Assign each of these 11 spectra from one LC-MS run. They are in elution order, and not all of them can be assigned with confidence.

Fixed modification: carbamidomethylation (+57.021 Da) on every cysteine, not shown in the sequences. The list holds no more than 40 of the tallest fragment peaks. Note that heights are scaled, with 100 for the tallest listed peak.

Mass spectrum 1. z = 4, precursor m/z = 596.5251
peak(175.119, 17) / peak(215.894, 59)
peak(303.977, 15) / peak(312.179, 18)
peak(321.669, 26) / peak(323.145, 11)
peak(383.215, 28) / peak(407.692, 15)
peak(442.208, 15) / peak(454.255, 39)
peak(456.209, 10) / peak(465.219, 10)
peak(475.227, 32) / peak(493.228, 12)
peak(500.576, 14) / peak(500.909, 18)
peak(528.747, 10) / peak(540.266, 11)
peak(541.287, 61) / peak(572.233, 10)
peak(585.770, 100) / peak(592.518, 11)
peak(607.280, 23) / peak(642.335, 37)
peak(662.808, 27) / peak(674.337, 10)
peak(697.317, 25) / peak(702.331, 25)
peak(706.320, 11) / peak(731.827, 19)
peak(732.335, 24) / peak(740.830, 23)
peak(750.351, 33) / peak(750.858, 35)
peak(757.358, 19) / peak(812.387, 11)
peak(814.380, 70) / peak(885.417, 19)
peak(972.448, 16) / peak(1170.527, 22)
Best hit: NAHLEHPEQNPGSSAGDTSAAHR - 99%
Observed mass: 2382.071 Da
Fragment matches: 175.119 (y1+), 312.179 (y2+), 383.215 (y3+), 454.255 (y4+), 541.287 (y5+), 642.335 (y6+), 321.669 (y6++), 757.358 (y7+), 814.380 (y8+), 407.692 (y8++), 885.417 (y9+), 972.448 (y10+), 607.280 (y13++), 323.145 (b3+), 702.331 (b6+), 528.747 (b9++), 1170.527 (b10+), 585.770 (b10++), 662.808 (b12++), 442.208 (b12+++), 706.320 (b13++), 456.209 (b8-NH3++), 697.317 (b13-H2O++), 740.830 (b14-H2O++), 674.337 (a6+)

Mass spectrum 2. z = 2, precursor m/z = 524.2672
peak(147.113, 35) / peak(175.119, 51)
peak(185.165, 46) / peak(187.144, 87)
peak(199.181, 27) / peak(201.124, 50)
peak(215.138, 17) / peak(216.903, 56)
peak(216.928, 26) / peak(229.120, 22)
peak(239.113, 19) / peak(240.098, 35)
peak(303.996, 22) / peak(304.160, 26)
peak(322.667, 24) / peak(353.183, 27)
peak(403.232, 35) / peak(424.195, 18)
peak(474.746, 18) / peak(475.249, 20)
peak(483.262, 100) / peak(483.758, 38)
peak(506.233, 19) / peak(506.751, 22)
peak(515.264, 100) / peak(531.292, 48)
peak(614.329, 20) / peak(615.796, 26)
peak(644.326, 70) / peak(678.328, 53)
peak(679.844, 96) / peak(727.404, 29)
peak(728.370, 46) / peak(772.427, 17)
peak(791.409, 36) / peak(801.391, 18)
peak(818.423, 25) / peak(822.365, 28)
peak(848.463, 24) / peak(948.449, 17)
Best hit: QQLM(+15.99)QVER - 99%
Observed mass: 1046.520 Da
Fragment matches: 175.119 (y1+), 304.160 (y2+), 403.232 (y3+), 531.292 (y4+), 678.328 (y5+), 791.409 (y6+), 614.329 (y5-CH4SO+), 239.113 (b2-H2O+), 240.098 (b2-NH3+), 353.183 (b3-NH3+), 515.264 (prec-H2O++)

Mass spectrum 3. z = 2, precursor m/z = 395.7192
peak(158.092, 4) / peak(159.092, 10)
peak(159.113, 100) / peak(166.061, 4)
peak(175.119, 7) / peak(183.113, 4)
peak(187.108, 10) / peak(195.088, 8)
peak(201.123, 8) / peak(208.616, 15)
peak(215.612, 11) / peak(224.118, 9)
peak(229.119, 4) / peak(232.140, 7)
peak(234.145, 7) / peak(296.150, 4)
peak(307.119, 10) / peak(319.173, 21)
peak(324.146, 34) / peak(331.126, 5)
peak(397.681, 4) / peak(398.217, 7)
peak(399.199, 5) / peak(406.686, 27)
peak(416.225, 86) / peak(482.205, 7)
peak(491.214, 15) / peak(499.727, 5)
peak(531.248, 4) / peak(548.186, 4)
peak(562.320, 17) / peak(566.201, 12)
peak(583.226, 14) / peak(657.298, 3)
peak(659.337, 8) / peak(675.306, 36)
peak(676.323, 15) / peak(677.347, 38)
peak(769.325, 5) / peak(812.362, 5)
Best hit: IDTNLSK - 85%
Observed mass: 789.424 Da
Fragment matches: 234.145 (y2+), 562.320 (y5+), 677.347 (y6+), 229.119 (b2+), 659.337 (y6-H2O+), 201.123 (a2+)
Probably mixed in: SVWHGSDPSGR (3+, m/z 395.52): 175.119 (y1+), 187.108 (b2+), 232.140 (y2+), 319.173 (y3+), 416.225 (y4+), 675.306 (y7+), 769.325 (b7+), 812.362 (y8+)

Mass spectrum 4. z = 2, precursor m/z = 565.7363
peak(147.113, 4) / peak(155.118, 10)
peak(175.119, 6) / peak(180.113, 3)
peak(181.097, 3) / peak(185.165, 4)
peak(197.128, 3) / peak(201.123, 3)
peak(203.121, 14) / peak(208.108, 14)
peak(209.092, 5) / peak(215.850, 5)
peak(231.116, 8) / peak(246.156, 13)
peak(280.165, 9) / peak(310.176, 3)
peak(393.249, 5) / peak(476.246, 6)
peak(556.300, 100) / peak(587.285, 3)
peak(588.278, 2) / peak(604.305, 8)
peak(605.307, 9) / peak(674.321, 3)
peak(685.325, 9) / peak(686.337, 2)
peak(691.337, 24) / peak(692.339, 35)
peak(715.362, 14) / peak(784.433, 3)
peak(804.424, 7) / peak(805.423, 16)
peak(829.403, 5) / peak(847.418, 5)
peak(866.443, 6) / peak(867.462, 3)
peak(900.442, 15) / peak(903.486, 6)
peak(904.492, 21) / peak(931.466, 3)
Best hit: DSNEPYDYK - 90%
Observed mass: 1129.458 Da
Fragment matches: 147.113 (y1+), 310.176 (y2+), 588.278 (y4+), 685.325 (y5+)
Probably mixed in: QPVLSQTEAR (2+, m/z 564.80): 175.119 (y1+), 246.156 (y2+), 476.246 (y4+), 604.305 (y5+), 691.337 (y6+), 804.424 (y7+), 903.486 (y8+)

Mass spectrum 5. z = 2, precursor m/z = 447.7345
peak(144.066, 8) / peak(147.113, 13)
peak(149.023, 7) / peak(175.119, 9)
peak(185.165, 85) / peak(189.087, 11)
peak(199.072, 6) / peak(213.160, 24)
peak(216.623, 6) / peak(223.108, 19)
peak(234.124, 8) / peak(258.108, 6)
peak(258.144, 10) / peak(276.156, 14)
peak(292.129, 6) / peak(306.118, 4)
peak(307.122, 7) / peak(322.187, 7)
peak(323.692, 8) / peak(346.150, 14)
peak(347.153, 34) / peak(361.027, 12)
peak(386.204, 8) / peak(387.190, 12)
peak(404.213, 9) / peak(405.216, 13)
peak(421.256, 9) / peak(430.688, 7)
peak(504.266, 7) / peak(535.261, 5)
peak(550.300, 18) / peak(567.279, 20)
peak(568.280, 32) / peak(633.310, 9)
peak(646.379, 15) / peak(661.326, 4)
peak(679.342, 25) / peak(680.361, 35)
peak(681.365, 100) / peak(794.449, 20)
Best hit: M(+15.99)SGLTELK - 55%; SMSTVIEK - 10%
More than one sequence is compatible with the scan.
Observed mass: 893.454 Da
Fragment matches (top candidate): 147.113 (y1+), 322.187 (y6-NH3++)

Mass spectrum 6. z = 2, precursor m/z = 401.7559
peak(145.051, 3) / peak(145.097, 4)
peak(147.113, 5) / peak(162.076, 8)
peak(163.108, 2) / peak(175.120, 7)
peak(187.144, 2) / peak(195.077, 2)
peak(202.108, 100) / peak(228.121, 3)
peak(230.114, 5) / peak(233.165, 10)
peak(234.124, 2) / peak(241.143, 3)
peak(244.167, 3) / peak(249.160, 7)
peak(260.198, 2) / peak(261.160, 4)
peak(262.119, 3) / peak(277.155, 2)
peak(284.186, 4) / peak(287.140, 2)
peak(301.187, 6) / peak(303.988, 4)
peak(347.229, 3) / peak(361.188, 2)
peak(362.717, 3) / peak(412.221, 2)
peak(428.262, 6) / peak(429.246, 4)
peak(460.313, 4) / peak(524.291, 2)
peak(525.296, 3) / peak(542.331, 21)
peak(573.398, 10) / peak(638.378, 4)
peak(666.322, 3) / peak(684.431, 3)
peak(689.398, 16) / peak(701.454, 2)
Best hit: TQLLSIK - 90%
Observed mass: 801.497 Da
Fragment matches: 147.113 (y1+), 260.198 (y2+), 347.229 (y3+), 460.313 (y4+), 573.398 (y5+), 701.454 (y6+), 230.114 (b2+), 684.431 (y6-NH3+)

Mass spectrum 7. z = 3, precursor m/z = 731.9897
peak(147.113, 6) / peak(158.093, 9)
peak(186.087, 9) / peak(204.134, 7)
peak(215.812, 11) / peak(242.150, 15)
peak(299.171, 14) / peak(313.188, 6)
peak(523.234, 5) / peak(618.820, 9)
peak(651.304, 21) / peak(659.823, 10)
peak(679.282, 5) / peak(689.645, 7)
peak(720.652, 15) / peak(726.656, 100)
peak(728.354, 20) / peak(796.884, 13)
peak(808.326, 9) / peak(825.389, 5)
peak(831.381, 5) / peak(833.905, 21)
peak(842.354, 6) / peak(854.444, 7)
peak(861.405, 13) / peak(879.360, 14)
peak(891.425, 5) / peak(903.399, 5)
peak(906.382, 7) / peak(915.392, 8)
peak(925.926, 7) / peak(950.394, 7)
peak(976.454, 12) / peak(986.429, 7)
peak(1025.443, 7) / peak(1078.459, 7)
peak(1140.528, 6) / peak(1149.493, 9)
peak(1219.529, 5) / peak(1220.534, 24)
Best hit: SLNCVEAEAAAGAAAEDSCAAR - 90%
Observed mass: 2192.947 Da
Fragment matches: 679.282 (y6+), 808.326 (y7+), 879.360 (y8+), 950.394 (y9+), 1078.459 (y11+), 1149.493 (y12+), 1220.534 (y13+), 158.093 (y1-NH3+)

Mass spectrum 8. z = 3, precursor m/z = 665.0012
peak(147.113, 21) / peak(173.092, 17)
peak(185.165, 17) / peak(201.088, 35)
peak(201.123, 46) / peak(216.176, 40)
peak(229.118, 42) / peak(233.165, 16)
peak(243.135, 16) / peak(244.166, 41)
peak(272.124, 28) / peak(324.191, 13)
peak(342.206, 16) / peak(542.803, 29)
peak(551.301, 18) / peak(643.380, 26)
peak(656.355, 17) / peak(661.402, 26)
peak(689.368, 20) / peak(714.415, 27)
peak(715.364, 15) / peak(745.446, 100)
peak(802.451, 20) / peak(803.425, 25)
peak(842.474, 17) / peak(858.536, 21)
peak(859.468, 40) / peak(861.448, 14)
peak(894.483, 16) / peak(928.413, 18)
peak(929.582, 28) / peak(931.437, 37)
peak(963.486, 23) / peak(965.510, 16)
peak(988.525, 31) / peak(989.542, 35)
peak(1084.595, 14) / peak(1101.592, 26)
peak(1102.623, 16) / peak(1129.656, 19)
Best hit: ELLHNIENVSEDQLDPK - 90%
Observed mass: 1991.982 Da
Fragment matches: 147.113 (y1+), 244.166 (y2+), 715.364 (y6+), 931.437 (y8+), 243.135 (b2+), 963.486 (b8+)

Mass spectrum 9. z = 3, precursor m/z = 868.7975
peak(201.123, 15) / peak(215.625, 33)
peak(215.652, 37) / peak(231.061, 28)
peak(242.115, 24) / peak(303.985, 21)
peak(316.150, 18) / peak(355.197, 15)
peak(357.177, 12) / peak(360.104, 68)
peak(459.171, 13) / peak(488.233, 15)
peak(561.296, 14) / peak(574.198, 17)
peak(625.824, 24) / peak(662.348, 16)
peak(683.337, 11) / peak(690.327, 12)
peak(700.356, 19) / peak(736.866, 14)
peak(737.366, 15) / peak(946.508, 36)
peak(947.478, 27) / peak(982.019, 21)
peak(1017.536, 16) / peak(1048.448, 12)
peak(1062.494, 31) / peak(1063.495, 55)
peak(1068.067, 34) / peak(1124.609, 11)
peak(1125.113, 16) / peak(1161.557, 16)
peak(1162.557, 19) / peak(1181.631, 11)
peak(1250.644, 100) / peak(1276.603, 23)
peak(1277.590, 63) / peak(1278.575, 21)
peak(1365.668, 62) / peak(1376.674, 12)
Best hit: QDLLTAAPASEIAEGLNLHTIRDR - 90%
Observed mass: 2603.371 Da
Fragment matches: 662.348 (y11++), 946.508 (y17++), 982.019 (y18++), 1017.536 (y19++), 1068.067 (y20++), 1124.609 (y21++), 357.177 (b3+), 1125.113 (y21++ iso1)

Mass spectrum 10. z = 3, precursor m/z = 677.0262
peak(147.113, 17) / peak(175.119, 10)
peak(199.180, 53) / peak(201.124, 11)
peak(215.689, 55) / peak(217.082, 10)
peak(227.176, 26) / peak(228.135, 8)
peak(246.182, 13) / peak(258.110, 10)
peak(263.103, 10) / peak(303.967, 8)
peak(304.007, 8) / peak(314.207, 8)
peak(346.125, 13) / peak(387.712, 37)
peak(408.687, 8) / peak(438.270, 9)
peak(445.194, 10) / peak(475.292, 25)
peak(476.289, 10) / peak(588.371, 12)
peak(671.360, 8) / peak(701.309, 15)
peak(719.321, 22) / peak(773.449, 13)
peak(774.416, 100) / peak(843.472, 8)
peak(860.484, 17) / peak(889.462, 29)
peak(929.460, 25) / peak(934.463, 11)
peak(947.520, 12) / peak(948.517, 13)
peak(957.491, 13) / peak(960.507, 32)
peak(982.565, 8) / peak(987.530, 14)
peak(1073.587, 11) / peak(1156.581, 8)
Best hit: M(+15.99)FHTSVPLLNVPPELYR - 90%
Observed mass: 2028.057 Da
Fragment matches: 175.119 (y1+), 774.416 (y6+), 387.712 (y6++), 987.530 (y8+), 719.321 (b6+), 408.687 (b7++), 929.460 (b8+), 1156.581 (b10+), 258.110 (b4-H2O++), 701.309 (b6-H2O+), 438.270 (int(PLLN))
Probably mixed in: LLSEEVFDFSSGQITQVK (3+, m/z 676.35): 147.113 (y1+), 227.176 (b2+), 246.182 (y2+), 314.207 (b3+), 475.292 (y4+), 588.371 (y5+), 671.360 (b6+), 773.449 (y7+), 860.484 (y8+), 947.520 (y9+)

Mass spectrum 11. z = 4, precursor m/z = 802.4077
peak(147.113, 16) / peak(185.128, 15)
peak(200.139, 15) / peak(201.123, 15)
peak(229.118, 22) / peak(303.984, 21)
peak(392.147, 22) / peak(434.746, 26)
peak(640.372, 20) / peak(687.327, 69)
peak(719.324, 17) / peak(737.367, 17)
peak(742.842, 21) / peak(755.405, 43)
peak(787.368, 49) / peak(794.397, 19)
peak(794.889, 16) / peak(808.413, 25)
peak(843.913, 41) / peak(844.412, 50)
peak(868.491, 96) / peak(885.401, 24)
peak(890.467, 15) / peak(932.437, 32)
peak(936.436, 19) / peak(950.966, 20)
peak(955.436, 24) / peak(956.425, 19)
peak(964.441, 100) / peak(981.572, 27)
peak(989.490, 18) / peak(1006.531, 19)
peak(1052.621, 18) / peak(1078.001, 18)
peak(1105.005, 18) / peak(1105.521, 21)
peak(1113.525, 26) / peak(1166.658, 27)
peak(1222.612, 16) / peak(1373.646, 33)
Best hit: LRELENLIANLGTGDEM(+15.99)VTDQAFEDRLK - 90%
Observed mass: 3205.602 Da
Fragment matches: 147.113 (y1+), 1006.531 (y8+), 1222.612 (y10+), 885.401 (y15++), 964.441 (y17++), 1078.001 (y19++), 1113.525 (y20++), 755.405 (b6+), 868.491 (b7+), 434.746 (b7++), 981.572 (b8+), 1052.621 (b9+), 1166.658 (b10+), 640.372 (b11++), 200.139 (y3-NH3++), 932.437 (y17-CH4SO++), 955.436 (y17-H2O++), 1105.005 (y20-NH3++), 185.128 (int(IA)), 201.123 (int(VT)), 392.147 (int(FED))

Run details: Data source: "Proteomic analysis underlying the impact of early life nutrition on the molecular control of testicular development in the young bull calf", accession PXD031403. The material is from Bos taurus. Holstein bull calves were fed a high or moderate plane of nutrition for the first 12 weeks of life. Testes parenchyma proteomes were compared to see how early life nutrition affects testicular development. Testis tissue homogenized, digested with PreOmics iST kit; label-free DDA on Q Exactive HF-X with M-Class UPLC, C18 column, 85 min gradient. Sample details: material: testes parenchyma. Proteolysis: trypsin. Fragmentation type: HCD.